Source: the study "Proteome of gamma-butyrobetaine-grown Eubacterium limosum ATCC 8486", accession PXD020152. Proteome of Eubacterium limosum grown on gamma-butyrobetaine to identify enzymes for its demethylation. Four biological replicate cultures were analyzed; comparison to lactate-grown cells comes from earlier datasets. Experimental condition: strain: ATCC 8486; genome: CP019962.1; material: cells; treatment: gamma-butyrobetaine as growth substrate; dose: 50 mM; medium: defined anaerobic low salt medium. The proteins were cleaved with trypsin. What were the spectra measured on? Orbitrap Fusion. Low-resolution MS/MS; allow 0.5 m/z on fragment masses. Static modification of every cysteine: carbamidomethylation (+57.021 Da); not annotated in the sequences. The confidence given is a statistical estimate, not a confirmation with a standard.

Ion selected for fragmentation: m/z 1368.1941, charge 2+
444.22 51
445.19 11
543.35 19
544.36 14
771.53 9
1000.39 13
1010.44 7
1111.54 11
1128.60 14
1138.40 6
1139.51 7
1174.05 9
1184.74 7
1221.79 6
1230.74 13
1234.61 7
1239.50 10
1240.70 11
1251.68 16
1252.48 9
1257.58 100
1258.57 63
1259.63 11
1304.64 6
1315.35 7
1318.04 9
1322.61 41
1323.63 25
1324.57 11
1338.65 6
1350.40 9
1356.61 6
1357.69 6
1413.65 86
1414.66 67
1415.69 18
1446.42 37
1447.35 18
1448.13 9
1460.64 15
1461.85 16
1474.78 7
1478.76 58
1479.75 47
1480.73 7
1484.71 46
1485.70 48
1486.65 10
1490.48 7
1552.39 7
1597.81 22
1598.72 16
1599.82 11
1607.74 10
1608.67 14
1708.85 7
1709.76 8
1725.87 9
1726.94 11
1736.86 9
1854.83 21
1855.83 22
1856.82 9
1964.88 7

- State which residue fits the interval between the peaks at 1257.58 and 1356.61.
  Gap of 99.03 observed, consistent with residue mass 99.07 for valine (V).

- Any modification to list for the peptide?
  No modification to report.

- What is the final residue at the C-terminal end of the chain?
  It is lysine (K).

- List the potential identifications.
  YILYDGGVEQLAGVEQNDLDVPVTK [0.99]

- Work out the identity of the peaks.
  444.22 [y4]; 543.35 [y5 +V]; 771.53 [y7 +LD]; 1000.39 [y9 +ND]; 1128.60 [y10 +Q]; 1257.58 [y11 +E]; 1356.61 [y12 +V]; 1413.65 [y13 +G]; 1484.71 [y14 +A]; 1597.81 [y15 +L]; 1725.87 [y16 +Q]; 1854.83 [y17 +E]; 1174.05 [y22++]; 1010.44 [b9]; 1138.40 [b10 +Q]; 1251.68 [b11 +L]; 1322.61 [b12 +A]; 1478.76 [b14 +GV]; 1607.74 [b15 +E]; 1964.88 [b18 +QND]; 1111.54 [y10-NH3]; 1239.50 [y11-H2O]; 1338.65 [y12-H2O]; 1708.85 [y16-NH3]; 1234.61 [b11-NH3]; 1304.64 [b12-H2O]; 1460.64 [b14-H2O]; 445.19 [y4 isotope]; 1258.57 [y11 isotope]; 1323.63 [b12 isotope]; 1357.69 [y12 isotope]; 1414.66 [y13 isotope]; 1479.75 [b14 isotope]; 1485.70 [y14 isotope]; 1598.72 [y15 isotope]; 1709.76 [y16-NH3 isotope]; 1726.94 [y16 isotope]; 1855.83 [y17 isotope]